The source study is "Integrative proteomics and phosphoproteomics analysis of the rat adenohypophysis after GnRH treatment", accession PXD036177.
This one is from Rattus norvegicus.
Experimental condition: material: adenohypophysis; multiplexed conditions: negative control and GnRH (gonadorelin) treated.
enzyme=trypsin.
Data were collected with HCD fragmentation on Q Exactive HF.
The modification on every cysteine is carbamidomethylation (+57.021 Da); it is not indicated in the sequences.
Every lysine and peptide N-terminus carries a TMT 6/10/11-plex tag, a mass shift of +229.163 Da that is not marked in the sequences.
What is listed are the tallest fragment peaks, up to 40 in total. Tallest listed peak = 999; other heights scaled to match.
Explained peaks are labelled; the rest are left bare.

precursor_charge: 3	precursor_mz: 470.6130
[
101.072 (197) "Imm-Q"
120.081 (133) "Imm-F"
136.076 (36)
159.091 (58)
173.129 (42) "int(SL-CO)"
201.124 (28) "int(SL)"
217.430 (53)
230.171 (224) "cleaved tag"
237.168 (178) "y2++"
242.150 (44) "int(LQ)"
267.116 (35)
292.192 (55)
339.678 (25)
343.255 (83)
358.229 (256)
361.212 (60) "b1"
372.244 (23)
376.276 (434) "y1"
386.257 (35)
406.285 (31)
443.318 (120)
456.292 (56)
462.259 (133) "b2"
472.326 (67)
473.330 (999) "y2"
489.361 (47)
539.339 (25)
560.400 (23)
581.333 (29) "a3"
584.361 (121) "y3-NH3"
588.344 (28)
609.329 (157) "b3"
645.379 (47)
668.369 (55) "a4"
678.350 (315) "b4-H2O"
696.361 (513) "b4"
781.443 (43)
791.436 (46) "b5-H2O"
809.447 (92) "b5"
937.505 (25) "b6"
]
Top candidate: MTFSLQPK
How sure: confident, 99%
Modifications: only the fixed ones
Elemental formula: C59[13C]8H110N12[15N]2O16S
Calculated mass: 1408.8154 Da
Precursor error: +1.3 ppm
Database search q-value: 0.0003
Taxon: Rattus norvegicus
Neutral mass: 1408.817 Da